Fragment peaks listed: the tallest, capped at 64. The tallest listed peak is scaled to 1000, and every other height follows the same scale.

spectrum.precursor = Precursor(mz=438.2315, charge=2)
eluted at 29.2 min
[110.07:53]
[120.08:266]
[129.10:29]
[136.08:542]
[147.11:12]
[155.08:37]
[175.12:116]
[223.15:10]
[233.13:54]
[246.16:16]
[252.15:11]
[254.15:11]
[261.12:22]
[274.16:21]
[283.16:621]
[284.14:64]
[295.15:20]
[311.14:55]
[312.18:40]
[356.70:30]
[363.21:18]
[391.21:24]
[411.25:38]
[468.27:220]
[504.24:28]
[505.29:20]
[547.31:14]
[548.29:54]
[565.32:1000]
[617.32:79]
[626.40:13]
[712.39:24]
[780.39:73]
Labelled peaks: y1 (175.12), y2 (312.18), y3 (411.25), y4 (468.27), y5 (565.32), y5++ (283.16), y6 (712.39), y6++ (356.70), b2 (311.14), y2-NH3 (295.15), y5-NH3 (548.29), int(PG) (155.08), int(PGV) (254.15), int(PGVH) (391.21), immonium H (110.07), immonium F (120.08), immonium Y (136.08)
Candidate peptides:
- YFPGVHR	99%
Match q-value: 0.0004 | Neutral mass: 874.448 Da

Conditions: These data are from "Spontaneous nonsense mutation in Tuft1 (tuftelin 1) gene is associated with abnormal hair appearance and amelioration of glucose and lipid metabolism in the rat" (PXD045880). The specimen is from Rattus norvegicus. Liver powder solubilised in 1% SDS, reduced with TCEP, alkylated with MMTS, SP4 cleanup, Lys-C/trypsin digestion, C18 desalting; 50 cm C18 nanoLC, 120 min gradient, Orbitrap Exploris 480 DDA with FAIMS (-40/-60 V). Sample conditions: strain: BXH6 recombinant inbred; material: liver; genotype: wild type. Proteins were proteolysed with trypsin. Spectra were acquired by HCD fragmentation; the instrument was Orbitrap Exploris 480.